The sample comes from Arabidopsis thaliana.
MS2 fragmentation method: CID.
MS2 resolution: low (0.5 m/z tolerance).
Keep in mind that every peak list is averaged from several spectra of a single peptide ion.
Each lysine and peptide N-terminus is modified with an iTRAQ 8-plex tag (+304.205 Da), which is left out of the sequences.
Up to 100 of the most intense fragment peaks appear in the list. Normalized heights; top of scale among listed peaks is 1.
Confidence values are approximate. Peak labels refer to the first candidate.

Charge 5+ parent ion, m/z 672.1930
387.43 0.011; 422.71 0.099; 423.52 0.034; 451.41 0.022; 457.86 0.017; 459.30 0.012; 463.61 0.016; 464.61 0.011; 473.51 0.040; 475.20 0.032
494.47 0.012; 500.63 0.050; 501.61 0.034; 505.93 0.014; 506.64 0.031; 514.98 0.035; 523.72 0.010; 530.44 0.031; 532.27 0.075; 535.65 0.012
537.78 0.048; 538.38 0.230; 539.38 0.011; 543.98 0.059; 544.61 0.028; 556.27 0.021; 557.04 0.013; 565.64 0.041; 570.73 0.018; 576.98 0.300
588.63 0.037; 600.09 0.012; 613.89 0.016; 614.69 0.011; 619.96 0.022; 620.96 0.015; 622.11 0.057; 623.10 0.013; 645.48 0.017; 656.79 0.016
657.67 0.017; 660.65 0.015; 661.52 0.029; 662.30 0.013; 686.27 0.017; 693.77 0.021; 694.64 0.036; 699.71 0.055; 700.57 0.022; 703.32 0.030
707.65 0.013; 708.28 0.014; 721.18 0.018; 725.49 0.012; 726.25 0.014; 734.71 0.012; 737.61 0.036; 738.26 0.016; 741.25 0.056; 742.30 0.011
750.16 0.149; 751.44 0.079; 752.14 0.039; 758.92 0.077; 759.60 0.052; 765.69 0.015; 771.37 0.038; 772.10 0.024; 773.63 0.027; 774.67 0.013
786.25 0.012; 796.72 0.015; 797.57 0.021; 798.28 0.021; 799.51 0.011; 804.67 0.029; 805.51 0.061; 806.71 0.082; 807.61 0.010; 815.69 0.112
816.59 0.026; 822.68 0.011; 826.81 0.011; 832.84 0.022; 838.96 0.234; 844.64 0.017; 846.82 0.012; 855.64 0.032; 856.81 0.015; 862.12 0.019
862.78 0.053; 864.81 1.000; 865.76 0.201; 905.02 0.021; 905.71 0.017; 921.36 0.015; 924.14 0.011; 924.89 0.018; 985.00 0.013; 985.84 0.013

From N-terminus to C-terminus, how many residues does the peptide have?
A total of 26 residues.

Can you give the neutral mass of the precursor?
With 1.00728 as the proton mass, (m/z − 1.00728) × 5 = 3355.929 Da.

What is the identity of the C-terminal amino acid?
R, arginine.

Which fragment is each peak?
422.71 -> b6++ | 475.20 -> b2 | 530.44 -> y5 | 576.98 -> y13+++ | 773.63 -> b5 | 774.67 -> b5 13C | 806.71 -> b13-H2O++ | 815.69 -> b13++ | 838.96 -> y20+++ | 864.81 -> y13++

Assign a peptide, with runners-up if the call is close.
- GLLGQATTTLQQLPEPIKDTLANGLR - 99%